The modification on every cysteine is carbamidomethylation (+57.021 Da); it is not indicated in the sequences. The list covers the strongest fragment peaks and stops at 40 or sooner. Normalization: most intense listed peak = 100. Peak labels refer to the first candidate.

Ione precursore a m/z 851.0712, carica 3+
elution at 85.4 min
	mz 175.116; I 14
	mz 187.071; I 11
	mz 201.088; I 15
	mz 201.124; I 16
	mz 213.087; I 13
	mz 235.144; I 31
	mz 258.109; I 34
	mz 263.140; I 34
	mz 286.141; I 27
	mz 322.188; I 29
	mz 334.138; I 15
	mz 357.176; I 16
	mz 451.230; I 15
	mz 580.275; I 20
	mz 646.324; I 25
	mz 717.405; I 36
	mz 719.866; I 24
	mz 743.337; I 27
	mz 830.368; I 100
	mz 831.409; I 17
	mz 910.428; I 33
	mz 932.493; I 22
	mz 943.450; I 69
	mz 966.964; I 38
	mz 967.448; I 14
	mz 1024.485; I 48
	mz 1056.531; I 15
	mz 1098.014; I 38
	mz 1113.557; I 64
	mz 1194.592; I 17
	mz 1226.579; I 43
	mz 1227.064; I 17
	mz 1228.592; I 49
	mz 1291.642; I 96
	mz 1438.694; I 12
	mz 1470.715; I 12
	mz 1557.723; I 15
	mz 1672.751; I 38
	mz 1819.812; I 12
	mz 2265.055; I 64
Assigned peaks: 175.116: y1, 187.071: int GE, 201.088: int EA, 201.124: int LS, 258.109: int GEA, 286.141: b3, 322.188: y2, 334.138: int AFD, 357.176: b4, 451.230: y3, 580.275: y4, 743.337: y5, 830.368: y6, 910.428: y15^2+, 943.450: y7, 966.964: y16^2+, 1024.485: y17^2+, 1056.531: y8, 1098.014: y18^2+, 1113.557: y9, 1226.579: y21^2+, 1228.592: y10, 1470.715: y12, 1557.723: y13, 1672.751: y14
Proposed peptides:
#1 VGEAFDLFDSNKDGLLSYEEFR (confident, 99%)
Mods: none
Elemental formula: C115H167N27O39
Theoretical neutral mass: 2550.1914 Da
Intensity explained: 65%
Cleavages seen: 19 of 21
Observed mass: 2550.192 Da
Probably mixed in: YVFPDFTNPQGFLR [z=2] - 263.140: b2, 717.405: y6, 932.493: y8, 1194.592: y10, 1291.642: y11

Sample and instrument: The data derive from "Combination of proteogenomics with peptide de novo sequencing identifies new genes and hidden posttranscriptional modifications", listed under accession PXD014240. Source species: Sordaria macrospora. Sample details: strain: R19027 (wild type); genotype: wild type; genome: PRJNA391581; material: mycelium; time: 7 days; medium: BMM liquid medium; method: trypsin digestion, pH 8. Digestion was done with trypsin.